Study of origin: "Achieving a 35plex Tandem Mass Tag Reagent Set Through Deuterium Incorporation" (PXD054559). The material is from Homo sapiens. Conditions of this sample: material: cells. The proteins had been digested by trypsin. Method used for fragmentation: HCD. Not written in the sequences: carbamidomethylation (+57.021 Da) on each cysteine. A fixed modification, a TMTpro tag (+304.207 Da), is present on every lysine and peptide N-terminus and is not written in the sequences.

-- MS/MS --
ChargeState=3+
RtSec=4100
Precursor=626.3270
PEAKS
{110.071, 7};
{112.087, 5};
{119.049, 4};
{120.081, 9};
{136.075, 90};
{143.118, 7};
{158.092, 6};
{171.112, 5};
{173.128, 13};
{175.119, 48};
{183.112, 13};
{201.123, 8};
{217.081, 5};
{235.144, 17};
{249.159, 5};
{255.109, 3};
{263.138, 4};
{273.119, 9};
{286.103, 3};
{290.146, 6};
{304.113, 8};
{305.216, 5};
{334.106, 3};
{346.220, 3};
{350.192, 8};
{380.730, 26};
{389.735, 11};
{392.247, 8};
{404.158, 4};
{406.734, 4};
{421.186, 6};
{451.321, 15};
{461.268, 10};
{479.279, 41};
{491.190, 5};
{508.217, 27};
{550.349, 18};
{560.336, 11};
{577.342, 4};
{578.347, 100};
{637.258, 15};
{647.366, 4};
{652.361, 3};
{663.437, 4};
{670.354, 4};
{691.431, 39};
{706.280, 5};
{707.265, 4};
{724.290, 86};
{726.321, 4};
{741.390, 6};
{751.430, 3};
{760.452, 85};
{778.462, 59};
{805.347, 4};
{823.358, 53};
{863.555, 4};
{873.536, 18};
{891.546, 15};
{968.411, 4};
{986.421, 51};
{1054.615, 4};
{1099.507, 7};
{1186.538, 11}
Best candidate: SSVISIYVSESMDR
How sure: 0.99
Modifications: only the fixed ones; Molecular formula: C74[13C]7H134N18[15N]2O28S; Precursor mass error: +1.0 ppm; Matched intensity: 87%; Bond coverage: 13 of 13; Neutral mass: 1875.959 Da; Order not fixed by the main ion series: none
Peak assignments:
| m/z | ion |
|---|---|
| 112.09 | imm(R-NH3) |
| 136.08 | imm(Y) |
| 158.09 | y1-NH3+ |
| 173.13 | int. IS-CO |
| 175.12 | y1+ |
| 183.11 | int. IS-H2O |
| 201.12 | int. IS |
| 217.08 | int. SE |
| 235.14 | int. YV-CO |
| 263.14 | int. YV |
| 273.12 | y2-NH3+ |
| 286.10 | int. SES-H2O |
| 290.15 | y2+ |
| 304.11 | int. SES |
| 305.22 | tag ion |
| 334.11 | int. SMD |
| 392.25 | b1+ |
| 404.16 | y3-NH3+ |
| 421.19 | y3+ |
| 461.27 | b2-H2O+ |
| 479.28 | b2+ |
| 491.19 | y4-NH3+ |
| 508.22 | y4+ |
| 550.35 | a3+ |
| 560.34 | b3-H2O+ |
| 578.35 | b3+ |
| 637.26 | y5+ |
| 663.44 | a4+ |
| 691.43 | b4+ |
| 706.28 | y6-H2O+ |
| 707.27 | y6-NH3+ |
| 724.29 | y6+ |
| 760.45 | b5-H2O+ |
| 778.46 | b5+ |
| 805.35 | y7-H2O+ |
| 823.36 | y7+ |
| 863.56 | a6+ |
| 873.54 | b6-H2O+ |
| 891.55 | b6+ |
| 968.41 | y8-H2O+ |
| 986.42 | y8+ |
| 1054.62 | b7+ |
| 1099.51 | y9+ |
| 1186.54 | y10+ |